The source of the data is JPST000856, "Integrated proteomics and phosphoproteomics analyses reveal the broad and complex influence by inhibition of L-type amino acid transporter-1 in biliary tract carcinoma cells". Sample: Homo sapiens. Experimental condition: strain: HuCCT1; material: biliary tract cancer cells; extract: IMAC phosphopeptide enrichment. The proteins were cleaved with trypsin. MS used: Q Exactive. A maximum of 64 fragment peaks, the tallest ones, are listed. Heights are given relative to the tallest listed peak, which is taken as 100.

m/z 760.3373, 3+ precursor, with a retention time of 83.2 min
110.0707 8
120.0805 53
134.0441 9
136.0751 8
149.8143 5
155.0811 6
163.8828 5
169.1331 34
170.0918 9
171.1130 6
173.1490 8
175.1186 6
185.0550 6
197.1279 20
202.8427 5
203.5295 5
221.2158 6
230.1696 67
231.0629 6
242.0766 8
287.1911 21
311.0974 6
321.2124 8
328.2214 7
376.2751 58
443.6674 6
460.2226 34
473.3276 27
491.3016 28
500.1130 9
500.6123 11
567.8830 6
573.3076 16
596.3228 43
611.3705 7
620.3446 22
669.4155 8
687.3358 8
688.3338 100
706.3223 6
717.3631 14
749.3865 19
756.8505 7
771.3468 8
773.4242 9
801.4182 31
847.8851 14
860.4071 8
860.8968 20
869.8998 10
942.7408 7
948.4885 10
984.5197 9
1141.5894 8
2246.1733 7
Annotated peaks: 376.2751 = y1, 491.3016 = y2, 620.3446 = y3, 749.3865 = y4, 460.2226 = b2, 573.3076 = b3, 688.3338 = b4, 801.4182 = b5, 948.4885 = b6, 773.4242 = a5, 120.0805 = imm(F), 230.1696 = whole tag
Match: (+229.16)-DDIDLFGS(+79.97)DNEEEDK(+229.16) [99%]
PTMs: a TMT 6/10/11-plex tag on the N-terminus, phosphorylation on S8 and a TMT 6/10/11-plex tag on K15
Monoisotopic mass: 2277.9932 Da
Mass error: -1.4 ppm
Share of listed intensity explained: 50%
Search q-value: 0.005
Source protein: Elongation factor 1-delta (EEF1D, P29692)
Peptide ends: one end was not made by the enzyme
Order taken from the database: D1-D2, G7-E11